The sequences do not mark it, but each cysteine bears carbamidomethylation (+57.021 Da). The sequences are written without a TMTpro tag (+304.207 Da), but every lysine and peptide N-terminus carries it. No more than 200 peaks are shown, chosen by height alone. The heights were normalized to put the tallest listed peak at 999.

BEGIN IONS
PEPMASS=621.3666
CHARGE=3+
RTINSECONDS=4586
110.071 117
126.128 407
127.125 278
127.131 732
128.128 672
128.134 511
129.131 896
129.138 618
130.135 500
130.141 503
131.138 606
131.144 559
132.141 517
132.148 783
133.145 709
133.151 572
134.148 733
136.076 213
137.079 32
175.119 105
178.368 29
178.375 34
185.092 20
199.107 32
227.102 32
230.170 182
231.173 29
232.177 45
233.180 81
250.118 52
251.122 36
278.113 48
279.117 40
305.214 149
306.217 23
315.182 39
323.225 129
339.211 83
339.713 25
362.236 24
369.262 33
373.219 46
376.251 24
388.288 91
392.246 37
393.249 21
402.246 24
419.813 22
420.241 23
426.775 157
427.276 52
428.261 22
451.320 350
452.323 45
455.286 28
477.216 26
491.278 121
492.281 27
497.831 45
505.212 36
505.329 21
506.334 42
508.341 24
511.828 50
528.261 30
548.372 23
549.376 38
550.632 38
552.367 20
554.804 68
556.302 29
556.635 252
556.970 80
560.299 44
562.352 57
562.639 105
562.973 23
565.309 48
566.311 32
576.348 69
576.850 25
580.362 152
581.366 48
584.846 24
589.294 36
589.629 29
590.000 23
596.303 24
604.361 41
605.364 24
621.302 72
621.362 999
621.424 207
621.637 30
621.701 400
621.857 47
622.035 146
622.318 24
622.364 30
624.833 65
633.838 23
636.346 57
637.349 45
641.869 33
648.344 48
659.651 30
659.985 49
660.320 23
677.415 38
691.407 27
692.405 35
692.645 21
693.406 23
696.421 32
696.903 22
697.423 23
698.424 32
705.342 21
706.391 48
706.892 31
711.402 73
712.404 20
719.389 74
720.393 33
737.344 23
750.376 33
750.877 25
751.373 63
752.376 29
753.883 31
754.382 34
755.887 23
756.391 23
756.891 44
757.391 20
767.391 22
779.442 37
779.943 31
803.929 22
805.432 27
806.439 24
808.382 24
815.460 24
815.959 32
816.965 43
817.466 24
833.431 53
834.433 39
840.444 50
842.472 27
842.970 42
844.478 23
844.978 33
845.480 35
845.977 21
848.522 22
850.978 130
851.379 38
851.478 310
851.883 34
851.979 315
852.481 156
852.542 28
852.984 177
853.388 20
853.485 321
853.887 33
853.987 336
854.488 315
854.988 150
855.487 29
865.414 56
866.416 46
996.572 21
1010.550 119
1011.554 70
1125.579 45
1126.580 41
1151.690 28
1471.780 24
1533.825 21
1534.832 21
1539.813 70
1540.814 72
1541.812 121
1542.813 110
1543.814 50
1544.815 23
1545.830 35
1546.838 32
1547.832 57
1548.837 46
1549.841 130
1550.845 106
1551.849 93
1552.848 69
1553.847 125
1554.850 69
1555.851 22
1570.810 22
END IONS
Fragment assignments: y1+ = 451.32, y2+ = 580.36, y3+ = 711.40, y4+ = 840.44, y6+ = 1010.55, y7+ = 1125.58, b1++ = 369.26, b2+ = 852.54, b2++ = 426.78, b3++ = 455.29, b4++ = 511.83, b5+ = 1151.69, b5++ = 576.35, b6++ = 641.87, b7++ = 706.39, y2-H2O+ = 562.35, prec+++ = 621.36, cleaved tag = 305.21, reporter ion = 126.13, reporter ion = 127.13, reporter ion = 127.13, reporter ion = 128.13, reporter ion = 128.13, reporter ion = 129.13, reporter ion = 129.14, reporter ion = 130.14, reporter ion = 130.14, reporter ion = 131.14, reporter ion = 131.14, reporter ion = 132.14, reporter ion = 132.15, reporter ion = 133.15, reporter ion = 133.15, reporter ion = 134.15, cleaved tag isotope = 306.22, b2++ isotope = 427.28, y1+ isotope = 452.32, b5++ isotope = 576.85, y2+ isotope = 581.37, prec+++ isotope = 621.70, prec+++ 2nd isotope = 622.04, prec+++ 3rd isotope = 622.36, b7++ isotope = 706.89, y3+ isotope = 712.40, y6+ isotope = 1011.55, y7+ isotope = 1126.58
Best hit: KDGLEMEK (99%)
PTMs: only the fixed ones; Molecular formula: C63[13C]21H143N13[15N]6O24S; Calculated monoisotopic mass: 1861.0801 Da; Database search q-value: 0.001; Specificity: one end was not made by the enzyme

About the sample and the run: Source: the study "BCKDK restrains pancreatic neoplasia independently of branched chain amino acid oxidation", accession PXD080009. This sample is of Mus musculus origin. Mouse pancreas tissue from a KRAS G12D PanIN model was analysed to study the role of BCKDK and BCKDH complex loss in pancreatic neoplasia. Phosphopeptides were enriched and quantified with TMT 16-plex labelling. Pancreas ground under liquid nitrogen, lysed with SDC, S-trap tryptic digestion, TMTpro 16-plex labelling, Fe-NTA phosphopeptide enrichment, nanoLC Orbitrap Fusion Lumos with FAIMS, DDA hrMS2. Sample details: material: pancreas tissue; extract: phosphopeptide enrichment (Fe-NTA). Proteolytic enzyme: trypsin. Setup: Orbitrap Fusion Lumos, HCD.